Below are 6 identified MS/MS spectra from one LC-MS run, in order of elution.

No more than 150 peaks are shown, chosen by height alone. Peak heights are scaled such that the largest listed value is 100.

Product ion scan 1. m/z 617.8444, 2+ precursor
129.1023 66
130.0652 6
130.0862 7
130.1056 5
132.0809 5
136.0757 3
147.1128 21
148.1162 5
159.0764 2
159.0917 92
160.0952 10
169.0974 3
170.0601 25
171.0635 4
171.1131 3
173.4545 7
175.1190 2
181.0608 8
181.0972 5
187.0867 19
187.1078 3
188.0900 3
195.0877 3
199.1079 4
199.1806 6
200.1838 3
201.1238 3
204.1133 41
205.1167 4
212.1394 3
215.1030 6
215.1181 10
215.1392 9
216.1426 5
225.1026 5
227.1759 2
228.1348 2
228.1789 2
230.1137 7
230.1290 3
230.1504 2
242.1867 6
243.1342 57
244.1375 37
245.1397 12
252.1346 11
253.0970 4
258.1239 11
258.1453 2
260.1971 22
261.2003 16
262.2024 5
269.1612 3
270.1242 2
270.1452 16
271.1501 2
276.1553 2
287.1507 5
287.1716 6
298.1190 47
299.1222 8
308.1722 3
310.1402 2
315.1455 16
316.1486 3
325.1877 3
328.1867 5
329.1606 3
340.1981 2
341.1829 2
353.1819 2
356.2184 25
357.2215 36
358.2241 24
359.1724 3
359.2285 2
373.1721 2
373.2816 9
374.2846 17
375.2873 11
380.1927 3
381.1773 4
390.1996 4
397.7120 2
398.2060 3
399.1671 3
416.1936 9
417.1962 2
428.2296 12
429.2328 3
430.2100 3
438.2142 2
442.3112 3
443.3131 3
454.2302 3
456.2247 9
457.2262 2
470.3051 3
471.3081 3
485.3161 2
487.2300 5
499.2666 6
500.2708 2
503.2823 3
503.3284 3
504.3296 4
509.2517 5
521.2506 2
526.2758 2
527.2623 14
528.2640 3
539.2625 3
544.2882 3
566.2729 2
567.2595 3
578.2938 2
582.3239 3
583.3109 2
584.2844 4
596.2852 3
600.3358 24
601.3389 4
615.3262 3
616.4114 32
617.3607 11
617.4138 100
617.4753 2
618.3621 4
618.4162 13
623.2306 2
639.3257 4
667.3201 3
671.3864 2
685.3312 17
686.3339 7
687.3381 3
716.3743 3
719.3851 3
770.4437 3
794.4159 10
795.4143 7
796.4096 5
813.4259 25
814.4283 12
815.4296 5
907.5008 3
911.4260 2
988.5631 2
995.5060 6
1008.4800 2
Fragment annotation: y1-H2O = 129.1023, y1-NH3 = 130.0862, y1-H2O iso1 = 130.1056, y1 = 147.1128, y1 iso1 = 148.1162, a2 = 187.1078, b2 = 215.1030, y2-H2O = 258.1453, y2 = 276.1553, b3 = 328.1867, y3-NH3 = 373.1721, y3 = 390.1996, y7++ = 397.7120, y4 = 503.2823, y5-H2O = 582.3239, y5-NH3 = 583.3109, y5 = 600.3358, y5 iso1 = 601.3389, y6-H2O = 719.3851, y7 = 794.4159, y7 iso1 = 795.4143, y8 = 907.5008
Shortlist:
1) VDIIGHPLNEK (prob. 90%)

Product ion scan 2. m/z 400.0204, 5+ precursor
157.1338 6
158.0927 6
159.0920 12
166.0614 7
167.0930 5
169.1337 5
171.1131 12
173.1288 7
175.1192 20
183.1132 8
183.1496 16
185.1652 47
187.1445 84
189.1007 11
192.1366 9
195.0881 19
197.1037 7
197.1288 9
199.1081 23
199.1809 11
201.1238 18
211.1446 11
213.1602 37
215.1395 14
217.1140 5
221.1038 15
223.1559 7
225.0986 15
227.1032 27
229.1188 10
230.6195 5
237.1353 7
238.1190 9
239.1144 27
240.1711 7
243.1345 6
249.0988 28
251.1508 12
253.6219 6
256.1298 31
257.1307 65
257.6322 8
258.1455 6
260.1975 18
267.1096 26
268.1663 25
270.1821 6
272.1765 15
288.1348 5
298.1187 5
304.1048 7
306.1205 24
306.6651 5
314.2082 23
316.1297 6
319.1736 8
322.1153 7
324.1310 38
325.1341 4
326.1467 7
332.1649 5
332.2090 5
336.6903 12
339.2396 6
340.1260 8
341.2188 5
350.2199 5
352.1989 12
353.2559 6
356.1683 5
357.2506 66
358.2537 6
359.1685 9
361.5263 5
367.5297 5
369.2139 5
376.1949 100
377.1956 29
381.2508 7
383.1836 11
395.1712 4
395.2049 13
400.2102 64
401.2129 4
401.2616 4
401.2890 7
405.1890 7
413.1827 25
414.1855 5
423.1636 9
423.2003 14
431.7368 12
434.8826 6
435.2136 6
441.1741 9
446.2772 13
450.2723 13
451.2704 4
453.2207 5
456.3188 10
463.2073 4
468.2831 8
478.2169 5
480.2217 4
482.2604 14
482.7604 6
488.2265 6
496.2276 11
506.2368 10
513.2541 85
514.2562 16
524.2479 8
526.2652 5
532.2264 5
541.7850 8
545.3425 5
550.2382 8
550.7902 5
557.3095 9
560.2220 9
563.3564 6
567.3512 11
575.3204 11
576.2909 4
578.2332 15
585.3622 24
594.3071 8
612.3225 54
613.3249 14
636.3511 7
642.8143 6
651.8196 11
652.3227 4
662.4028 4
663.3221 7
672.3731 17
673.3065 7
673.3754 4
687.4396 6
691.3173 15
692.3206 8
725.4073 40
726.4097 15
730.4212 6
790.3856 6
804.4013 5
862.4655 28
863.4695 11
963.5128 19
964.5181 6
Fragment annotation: y1-NH3 = 158.0927, y1 = 175.1192, a2 = 185.1652, b2 = 213.1602, TPG-H2O internal = 238.1190, TPG internal = 256.1298, y5++ = 257.1307, y5++ iso1 = 257.6322, PGL internal = 268.1663, y6++ = 306.6651, b3 = 314.2082, y3 = 319.1736, DSH-H2O internal = 322.1153, SHT internal = 326.1467, DSH internal = 340.1260, HLV internal = 350.2199, THL internal = 352.1989, y4-NH3 = 359.1685, y10+++ = 367.5297, TPGL internal = 369.2139, y4 = 376.1949, y4 iso1 = 377.1956, PGLI internal = 381.2508, y8++ = 431.7368, y12+++ = 434.8826, y12+++ iso1 = 435.2136, DSHT internal = 441.1741, b5-H2O = 450.2723, THLV internal = 451.2704, SHTH internal = 463.2073, b5 = 468.2831, y9++ = 482.2604, y9++ iso1 = 482.7604, y5-NH3 = 496.2276, y5 = 513.2541, y5 iso1 = 514.2562, y10-H2O++ = 541.7850, y10++ = 550.7902, b6-H2O = 563.3564, y11++ = 594.3071, y6 = 612.3225, y6 iso1 = 613.3249, y12-H2O++ = 642.8143, y12++ = 651.8196, y12++ iso1 = 652.3227, y7 = 725.4073, y7 iso1 = 726.4097, y8 = 862.4655, y8 iso1 = 863.4695, y9 = 963.5128, y9 iso1 = 964.5181
Shortlist:
1) LVTPGLIDSHTHLVHGGSR (prob. 99%)

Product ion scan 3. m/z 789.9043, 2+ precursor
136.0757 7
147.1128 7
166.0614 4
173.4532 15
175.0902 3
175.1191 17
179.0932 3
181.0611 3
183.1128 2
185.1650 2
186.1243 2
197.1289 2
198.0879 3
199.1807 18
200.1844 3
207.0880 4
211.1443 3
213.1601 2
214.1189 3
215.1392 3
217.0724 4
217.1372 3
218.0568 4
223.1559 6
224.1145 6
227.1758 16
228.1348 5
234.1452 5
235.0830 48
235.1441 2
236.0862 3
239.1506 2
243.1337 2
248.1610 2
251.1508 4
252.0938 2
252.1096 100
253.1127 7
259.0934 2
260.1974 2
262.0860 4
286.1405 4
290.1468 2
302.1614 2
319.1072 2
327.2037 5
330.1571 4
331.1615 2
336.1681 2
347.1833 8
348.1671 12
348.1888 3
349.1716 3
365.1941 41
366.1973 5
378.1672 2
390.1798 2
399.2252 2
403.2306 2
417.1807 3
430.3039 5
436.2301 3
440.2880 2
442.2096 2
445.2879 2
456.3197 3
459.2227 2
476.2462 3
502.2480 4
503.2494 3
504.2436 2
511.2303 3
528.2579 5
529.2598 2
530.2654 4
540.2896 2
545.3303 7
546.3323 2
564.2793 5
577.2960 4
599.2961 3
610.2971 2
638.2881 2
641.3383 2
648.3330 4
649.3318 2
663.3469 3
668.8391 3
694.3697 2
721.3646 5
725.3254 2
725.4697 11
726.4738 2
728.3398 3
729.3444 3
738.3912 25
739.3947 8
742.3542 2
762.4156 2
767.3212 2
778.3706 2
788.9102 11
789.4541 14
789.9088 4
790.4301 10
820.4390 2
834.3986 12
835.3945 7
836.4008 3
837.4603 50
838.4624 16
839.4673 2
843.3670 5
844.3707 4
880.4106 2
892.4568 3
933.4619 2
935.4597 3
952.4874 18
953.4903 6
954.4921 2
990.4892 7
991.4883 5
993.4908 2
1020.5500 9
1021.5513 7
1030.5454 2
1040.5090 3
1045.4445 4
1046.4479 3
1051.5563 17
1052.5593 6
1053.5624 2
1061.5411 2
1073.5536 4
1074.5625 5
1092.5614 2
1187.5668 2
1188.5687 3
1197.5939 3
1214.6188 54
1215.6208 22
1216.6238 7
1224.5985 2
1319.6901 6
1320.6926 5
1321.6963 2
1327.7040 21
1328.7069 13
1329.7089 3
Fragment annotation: imm(Y) = 136.0757, y1 = 175.1191, VP internal = 197.1289, HI-CO internal = 223.1559, a2 = 224.1145, b2-NH3 = 235.0830, b2-NH3 iso1 = 236.0862, HI internal = 251.1508, b2 = 252.1096, b2 iso1 = 253.1127, y2 = 290.1468, PTH internal = 336.1681, b3-H2O = 347.1833, b3-NH3 = 348.1671, b3-H2O iso1 = 348.1888, b3-NH3 iso1 = 349.1716, b3 = 365.1941, b3 iso1 = 366.1973, YVD internal = 378.1672, y3 = 403.2306, b4-NH3 = 511.2303, b4 = 528.2579, b4 iso1 = 529.2598, y4 = 540.2896, PTHID internal = 564.2793, y10-NH3++ = 599.2961, b5-NH3 = 610.2971, y5 = 641.3383, y6-NH3 = 721.3646, b6-NH3 = 725.3254, y6 = 738.3912, y6 iso1 = 739.3947, b6 = 742.3542, prec++ = 789.9088, y7-NH3 = 820.4390, y7 = 837.4603, y7 iso1 = 838.4624, y7 iso2 = 839.4673, y8-NH3 = 935.4597, y8 = 952.4874, y8 iso1 = 953.4903, y8 iso2 = 954.4921, y9 = 1051.5563, y9 iso1 = 1052.5593, y9 iso2 = 1053.5624, y10-NH3 = 1197.5939, y10 = 1214.6188, y10 iso1 = 1215.6208, y10 iso2 = 1216.6238, y11 = 1327.7040, y11 iso1 = 1328.7069, y11 iso2 = 1329.7089
Shortlist:
1) NHIYVDVPTHIDR (prob. 99%)

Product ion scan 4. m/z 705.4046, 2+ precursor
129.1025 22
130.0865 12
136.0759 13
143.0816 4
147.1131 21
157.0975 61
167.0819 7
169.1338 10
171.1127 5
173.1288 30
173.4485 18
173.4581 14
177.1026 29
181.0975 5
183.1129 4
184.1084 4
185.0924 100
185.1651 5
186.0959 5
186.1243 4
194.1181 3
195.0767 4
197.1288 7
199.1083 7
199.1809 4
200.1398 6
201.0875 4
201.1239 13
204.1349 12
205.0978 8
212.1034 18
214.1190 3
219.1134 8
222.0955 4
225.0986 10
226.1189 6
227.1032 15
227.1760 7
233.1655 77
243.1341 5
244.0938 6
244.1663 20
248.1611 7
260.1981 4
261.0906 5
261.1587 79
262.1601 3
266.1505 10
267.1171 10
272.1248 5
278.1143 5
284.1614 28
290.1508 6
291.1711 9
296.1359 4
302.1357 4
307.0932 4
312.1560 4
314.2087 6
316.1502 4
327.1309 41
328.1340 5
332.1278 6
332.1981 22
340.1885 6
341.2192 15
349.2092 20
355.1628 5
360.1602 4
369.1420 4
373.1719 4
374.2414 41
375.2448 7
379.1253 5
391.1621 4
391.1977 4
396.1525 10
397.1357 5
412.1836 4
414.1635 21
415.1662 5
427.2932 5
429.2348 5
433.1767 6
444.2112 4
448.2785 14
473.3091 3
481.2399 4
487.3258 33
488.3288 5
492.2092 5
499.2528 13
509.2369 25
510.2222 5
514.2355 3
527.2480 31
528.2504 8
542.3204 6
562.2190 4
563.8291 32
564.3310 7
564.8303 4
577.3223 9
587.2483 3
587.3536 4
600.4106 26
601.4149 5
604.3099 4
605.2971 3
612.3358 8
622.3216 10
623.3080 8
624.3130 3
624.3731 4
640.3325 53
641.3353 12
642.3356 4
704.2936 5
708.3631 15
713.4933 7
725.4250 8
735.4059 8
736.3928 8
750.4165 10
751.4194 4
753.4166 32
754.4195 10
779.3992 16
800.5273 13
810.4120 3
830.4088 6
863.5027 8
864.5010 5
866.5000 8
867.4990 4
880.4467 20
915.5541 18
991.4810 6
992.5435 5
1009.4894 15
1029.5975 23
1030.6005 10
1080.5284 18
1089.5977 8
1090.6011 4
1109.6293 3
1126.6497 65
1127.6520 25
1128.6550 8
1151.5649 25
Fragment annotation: y1-H2O = 129.1025, y1-NH3 = 130.0865, y1 = 147.1131, a2 = 157.0975, b2-H2O = 167.0819, b2 = 185.0924, b2 iso1 = 186.0959, y2-H2O = 186.1243, y2 = 204.1349, y3 = 261.1587, y3 iso1 = 262.1601, b3-H2O = 266.1505, b3 = 284.1614, SII internal = 314.2087, DSI internal = 316.1502, PND internal = 327.1309, PND internal iso1 = 328.1340, IIGG internal = 341.2192, y4 = 374.2414, y4 iso1 = 375.2448, PNDS internal = 414.1635, PNDS internal iso1 = 415.1662, SIII internal = 427.2932, DSII internal = 429.2348, y5 = 487.3258, y5 iso1 = 488.3288, PNDSI internal = 527.2480, PNDSI internal iso1 = 528.2504, y11++ = 563.8291, y11++ iso1 = 564.3310, y11++ iso2 = 564.8303, y6 = 600.4106, y6 iso1 = 601.4149, PNDSII internal = 640.3325, PNDSII internal iso1 = 641.3353, PNDSII internal iso2 = 642.3356, y7 = 713.4933, y8 = 800.5273, y9 = 915.5541, y10 = 1029.5975, y10 iso1 = 1030.6005, y11-NH3 = 1109.6293, y11 = 1126.6497, y11 iso1 = 1127.6520, y11 iso2 = 1128.6550
Shortlist:
1) SPVPNDSIIIIGGK (prob. 99%)
Another precursor seems to contribute: LFAAETAMEVTTK, charge 2, m/z 706.36; its peaks: y2 = 248.1611, b3 = 332.1981, y3 = 349.2092, y4 = 448.2785, y5 = 577.3223, y6 = 708.3631, y7 = 779.3992, y8 = 880.4467, y9 = 1009.4894, y10 = 1080.5284, y11 = 1151.5649

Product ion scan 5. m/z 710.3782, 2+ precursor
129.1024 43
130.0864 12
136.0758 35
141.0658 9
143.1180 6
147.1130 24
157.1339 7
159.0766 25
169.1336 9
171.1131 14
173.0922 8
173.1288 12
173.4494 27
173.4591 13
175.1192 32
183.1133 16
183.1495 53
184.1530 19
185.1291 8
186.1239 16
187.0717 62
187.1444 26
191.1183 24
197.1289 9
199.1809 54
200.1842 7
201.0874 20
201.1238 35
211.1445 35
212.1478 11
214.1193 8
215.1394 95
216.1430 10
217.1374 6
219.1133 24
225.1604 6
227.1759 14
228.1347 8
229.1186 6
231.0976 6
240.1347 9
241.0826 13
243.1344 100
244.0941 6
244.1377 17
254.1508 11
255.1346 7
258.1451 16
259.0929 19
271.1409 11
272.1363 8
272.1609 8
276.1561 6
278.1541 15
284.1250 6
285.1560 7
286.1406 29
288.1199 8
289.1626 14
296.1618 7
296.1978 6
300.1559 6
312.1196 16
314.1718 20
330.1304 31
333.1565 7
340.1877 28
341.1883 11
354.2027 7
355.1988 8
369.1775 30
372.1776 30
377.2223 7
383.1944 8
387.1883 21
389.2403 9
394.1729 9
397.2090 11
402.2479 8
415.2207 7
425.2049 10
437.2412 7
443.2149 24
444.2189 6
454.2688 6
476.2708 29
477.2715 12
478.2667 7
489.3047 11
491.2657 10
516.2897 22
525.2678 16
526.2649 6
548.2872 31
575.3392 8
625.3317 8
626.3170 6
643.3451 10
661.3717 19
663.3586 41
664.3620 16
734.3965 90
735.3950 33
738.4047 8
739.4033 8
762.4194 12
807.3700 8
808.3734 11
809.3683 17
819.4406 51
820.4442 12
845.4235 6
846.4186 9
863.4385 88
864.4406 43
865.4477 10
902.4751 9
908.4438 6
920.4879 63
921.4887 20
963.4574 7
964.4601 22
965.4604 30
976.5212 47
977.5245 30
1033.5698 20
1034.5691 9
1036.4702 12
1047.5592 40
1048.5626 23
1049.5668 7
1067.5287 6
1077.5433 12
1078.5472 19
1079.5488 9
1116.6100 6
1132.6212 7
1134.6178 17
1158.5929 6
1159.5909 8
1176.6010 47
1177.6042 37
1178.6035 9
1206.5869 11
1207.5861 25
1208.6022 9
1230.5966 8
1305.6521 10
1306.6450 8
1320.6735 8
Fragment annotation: y1-H2O = 129.1024, y1-NH3 = 130.0864, y1 = 147.1130, a2 = 159.0766, b2 = 187.0717, LTG-H2O internal = 254.1508, a3 = 258.1451, GNV internal = 271.1409, LTG internal = 272.1609, y2 = 278.1541, LGN internal = 285.1560, b3 = 286.1406, b4-H2O = 369.1775, y3 = 377.2223, b4 = 387.1883, y4 = 491.2657, y5 = 548.2872, y6 = 661.3717, y7 = 762.4194, y8 = 819.4406, y8 iso1 = 820.4442, y9-H2O = 902.4751, y9 = 920.4879, y9 iso1 = 921.4887, y10 = 1033.5698, y10 iso1 = 1034.5691, y11-H2O = 1116.6100, y11 = 1134.6178
Shortlist:
1) GEVTLTGTLGNVMK (prob. 99%)
Another precursor seems to contribute: IEEALEAFNINR, charge 2, m/z 709.87; its peaks: y1 = 175.1192, b2 = 243.1344, y2 = 289.1626, b3 = 372.1776, y3 = 402.2479, b4 = 443.2149, y4 = 516.2897, y5 = 663.3586, y6 = 734.3965, y7 = 863.4385, y8 = 976.5212, y9 = 1047.5592, y10 = 1176.6010, y11 = 1305.6521

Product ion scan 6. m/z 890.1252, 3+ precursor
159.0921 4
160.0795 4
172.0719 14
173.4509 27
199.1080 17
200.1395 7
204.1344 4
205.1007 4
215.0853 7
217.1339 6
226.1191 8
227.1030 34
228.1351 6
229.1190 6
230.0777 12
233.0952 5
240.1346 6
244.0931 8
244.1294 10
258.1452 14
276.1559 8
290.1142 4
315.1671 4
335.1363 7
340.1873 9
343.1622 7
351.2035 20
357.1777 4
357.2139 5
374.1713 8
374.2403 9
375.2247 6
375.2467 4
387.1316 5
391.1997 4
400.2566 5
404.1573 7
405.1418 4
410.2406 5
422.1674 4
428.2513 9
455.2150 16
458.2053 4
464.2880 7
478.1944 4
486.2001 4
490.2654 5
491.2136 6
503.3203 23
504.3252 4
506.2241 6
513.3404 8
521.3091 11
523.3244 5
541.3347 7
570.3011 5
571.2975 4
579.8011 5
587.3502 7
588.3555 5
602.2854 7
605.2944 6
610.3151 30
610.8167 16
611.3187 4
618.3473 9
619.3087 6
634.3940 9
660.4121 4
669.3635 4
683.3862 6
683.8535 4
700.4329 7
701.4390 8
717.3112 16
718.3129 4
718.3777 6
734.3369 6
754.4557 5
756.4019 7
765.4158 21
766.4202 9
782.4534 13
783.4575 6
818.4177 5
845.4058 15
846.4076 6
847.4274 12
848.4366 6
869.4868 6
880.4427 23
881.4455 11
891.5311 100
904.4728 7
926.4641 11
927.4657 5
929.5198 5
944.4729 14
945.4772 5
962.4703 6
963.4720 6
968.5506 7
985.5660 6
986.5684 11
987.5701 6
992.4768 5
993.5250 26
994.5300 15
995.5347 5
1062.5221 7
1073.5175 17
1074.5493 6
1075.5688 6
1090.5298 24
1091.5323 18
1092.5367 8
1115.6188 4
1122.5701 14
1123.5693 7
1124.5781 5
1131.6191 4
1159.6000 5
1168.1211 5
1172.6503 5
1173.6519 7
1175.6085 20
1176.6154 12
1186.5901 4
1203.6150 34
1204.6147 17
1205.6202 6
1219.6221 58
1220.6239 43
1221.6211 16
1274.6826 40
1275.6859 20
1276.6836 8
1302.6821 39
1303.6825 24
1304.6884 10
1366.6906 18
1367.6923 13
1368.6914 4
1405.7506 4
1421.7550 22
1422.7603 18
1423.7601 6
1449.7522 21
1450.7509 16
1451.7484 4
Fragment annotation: b2 = 172.0719, PE-CO internal = 199.1080, PE internal = 227.1030, ID internal = 229.1190, DQ internal = 244.0931, DK internal = 244.1294, y2-H2O = 258.1452, y2 = 276.1559, b3 = 335.1363, PEI internal = 340.1873, DQL internal = 357.1777, y3-H2O = 357.2139, FPE internal = 374.1713, y3 = 375.2247, FDK internal = 391.1997, b4-H2O = 404.1573, b4-NH3 = 405.1418, b4 = 422.1674, PEID internal = 455.2150, FDKV internal = 490.2654, IDFD internal = 491.2136, y4 = 503.3203, y4 iso1 = 504.3252, DFDK internal = 506.2241, PEIDF internal = 602.2854, y10++ = 610.3151, y10++ iso1 = 610.8167, y10++ iso2 = 611.3187, y5 = 618.3473, y11++ = 683.8535, PEIDFD internal = 717.3112, PEIDFD internal iso1 = 718.3129, y6 = 765.4158, y6 iso1 = 766.4202, y7 = 880.4427, y7 iso1 = 881.4455, b9 = 962.4703, b9 iso1 = 963.4720, y8 = 993.5250, y8 iso1 = 994.5300, y8 iso2 = 995.5347, b10 = 1090.5298, b10 iso1 = 1091.5323, b10 iso2 = 1092.5367, y9 = 1122.5701, y9 iso1 = 1123.5693, y9 iso2 = 1124.5781, b11-NH3 = 1186.5901, b11 = 1203.6150, b11 iso1 = 1204.6147, b11 iso2 = 1205.6202, y10 = 1219.6221, y10 iso1 = 1220.6239, y10 iso2 = 1221.6211, a12 = 1274.6826, a12 iso1 = 1275.6859, a12 iso2 = 1276.6836, b12 = 1302.6821, b12 iso1 = 1303.6825, b12 iso2 = 1304.6884, y11 = 1366.6906, y11 iso1 = 1367.6923, y11 iso2 = 1368.6914, a13 = 1421.7550, a13 iso1 = 1422.7603, a13 iso2 = 1423.7601, b13 = 1449.7522, b13 iso1 = 1450.7509, b13 iso2 = 1451.7484
Shortlist:
1) GNYSVGLRDQLVFPEIDFDKVEK (prob. 99%)

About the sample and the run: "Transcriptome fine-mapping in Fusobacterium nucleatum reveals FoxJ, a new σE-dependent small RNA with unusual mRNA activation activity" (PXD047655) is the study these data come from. Source species: Fusobacterium nucleatum subsp. nucleatum ATCC 23726. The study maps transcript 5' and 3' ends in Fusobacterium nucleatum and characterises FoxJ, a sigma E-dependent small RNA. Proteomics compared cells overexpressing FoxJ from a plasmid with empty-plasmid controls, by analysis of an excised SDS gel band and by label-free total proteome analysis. Sample conditions: strain: ATCC 23726; material: cells; genome: NZ_CP028109.1. Cleavage enzyme: trypsin. Mass spectrometer: Orbitrap Fusion. Fragmentation method: HCD.